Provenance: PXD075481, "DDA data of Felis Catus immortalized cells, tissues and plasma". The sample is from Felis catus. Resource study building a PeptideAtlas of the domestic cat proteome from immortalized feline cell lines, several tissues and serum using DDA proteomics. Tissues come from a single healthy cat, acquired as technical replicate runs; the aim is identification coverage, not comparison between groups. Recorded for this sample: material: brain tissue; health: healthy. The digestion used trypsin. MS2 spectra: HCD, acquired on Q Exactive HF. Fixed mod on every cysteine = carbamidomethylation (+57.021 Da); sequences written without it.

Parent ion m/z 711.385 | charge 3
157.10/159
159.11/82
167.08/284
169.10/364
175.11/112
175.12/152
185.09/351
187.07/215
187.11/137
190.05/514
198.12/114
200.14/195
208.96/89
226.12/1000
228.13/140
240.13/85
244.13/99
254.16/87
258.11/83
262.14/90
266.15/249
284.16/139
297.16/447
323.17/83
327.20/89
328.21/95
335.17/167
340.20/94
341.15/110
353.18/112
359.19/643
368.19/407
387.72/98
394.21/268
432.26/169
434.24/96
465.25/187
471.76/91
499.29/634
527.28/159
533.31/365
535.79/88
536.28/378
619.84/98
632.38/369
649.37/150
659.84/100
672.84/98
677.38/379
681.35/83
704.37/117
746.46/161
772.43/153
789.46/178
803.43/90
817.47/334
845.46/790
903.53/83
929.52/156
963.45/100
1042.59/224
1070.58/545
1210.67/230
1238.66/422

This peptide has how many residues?
23 residues in total.

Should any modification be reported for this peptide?
No modification to report.

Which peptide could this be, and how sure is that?
RPPPASAPAPQPAPQAAPAPSVG, firm

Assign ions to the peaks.
- 157.10: y2-H2O
- 175.11: y2
- 240.13: int(APA)
- 244.13: y3-H2O
- 254.16: b2
- 262.14: y3
- 266.15: int(PPA)
- 284.16: int(PSV)
- 297.16: int(APQ)
- 323.17: int(PQP)
- 353.18: int(PPAS)
- 359.19: y4
- 368.19: int(APQA)
- 387.72: b8++
- 394.21: int(PAPQ)
- 465.25: int(PAPQA)
- 471.76: b10++
- 527.28: y6
- 535.79: b11++
- 536.28: int(PAPQAA)
- 619.84: b13++
- 659.84: b14-NH3++
- 677.38: b7
- 803.43: b17++
- 817.47: a9
- 845.46: b9
- 1070.58: b11
- 1210.67: a13
- 1238.66: b13

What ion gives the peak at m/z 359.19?
The peak at m/z 359.19 is assigned to y4, which represents the last 4 residues (PSVG), charge 1+.

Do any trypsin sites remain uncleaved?
Missed sites: 0.